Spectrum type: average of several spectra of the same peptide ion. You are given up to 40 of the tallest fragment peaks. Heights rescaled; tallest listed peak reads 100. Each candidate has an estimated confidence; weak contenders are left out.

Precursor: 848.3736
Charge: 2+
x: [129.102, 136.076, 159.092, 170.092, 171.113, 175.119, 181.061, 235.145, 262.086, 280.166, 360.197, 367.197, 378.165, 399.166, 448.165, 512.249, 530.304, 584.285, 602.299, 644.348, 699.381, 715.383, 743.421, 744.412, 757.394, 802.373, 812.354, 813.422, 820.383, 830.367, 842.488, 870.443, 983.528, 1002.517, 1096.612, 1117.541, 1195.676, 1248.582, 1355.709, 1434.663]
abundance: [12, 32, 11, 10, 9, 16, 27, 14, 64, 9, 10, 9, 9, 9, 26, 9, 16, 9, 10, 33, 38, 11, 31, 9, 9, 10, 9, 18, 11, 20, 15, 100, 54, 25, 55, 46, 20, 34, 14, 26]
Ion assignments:
175.119	y1 +R
360.197	y3 +NA
530.304	y5 +GI
644.348	y6 +N
743.421	y7 +V
842.488	y8 +V
1002.517	y9 +C(+57.02)
1117.541	y10 +D
1248.582	y11 +M
1434.663	y12 +W
262.086	b2 +NM(+15.99)
448.165	b3 +W
159.092	W immonium
744.412	y7 M+1
Proposed peptide: NM(+15.99)WMDC(+57.02)VVNGINAR
Confidence in the match: 99%
PTMs: oxidation on M2 and carbamidomethylation on C6
Theoretical neutral mass: 1694.7327 Da
Explained intensity: 40%
Bond coverage: 10 of 13
Protein match: Inducible ornithine decarboxylase (speF, P24169)

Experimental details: Biological source: Escherichia coli. The fragmentation method was HCD.